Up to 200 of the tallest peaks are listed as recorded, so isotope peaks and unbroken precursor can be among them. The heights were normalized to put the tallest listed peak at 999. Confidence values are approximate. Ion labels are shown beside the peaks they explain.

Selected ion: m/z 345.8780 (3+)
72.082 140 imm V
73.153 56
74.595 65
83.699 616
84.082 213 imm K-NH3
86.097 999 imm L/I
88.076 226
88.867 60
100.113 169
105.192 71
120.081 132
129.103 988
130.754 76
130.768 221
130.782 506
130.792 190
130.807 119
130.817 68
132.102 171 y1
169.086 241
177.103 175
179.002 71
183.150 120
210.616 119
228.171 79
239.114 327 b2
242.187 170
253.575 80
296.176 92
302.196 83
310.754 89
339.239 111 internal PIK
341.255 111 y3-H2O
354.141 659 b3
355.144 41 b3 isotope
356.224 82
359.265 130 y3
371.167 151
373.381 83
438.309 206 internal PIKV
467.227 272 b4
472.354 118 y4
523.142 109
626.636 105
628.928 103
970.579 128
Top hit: THDIPIKVI, 0.99
Modifications: none
Chemical formula: C48H82N12O13
Calculated monoisotopic mass: 1034.6124 Da
Intensity explained: 38%
Protein match: Checkpoint protein HUS1 (HUS1, O60921)
Position in protein: 130-138
Organism: Homo sapiens
Neutral mass: 1034.612 Da

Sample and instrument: Organism(s): Homo sapiens. Experimental condition: material: leukemic blasts; clinical group: acute myeloid leukemia; extract: MHC class I peptides. The spectra come from peptides that were not subjected to protease digestion. Mass spectrometer: Q Exactive HF.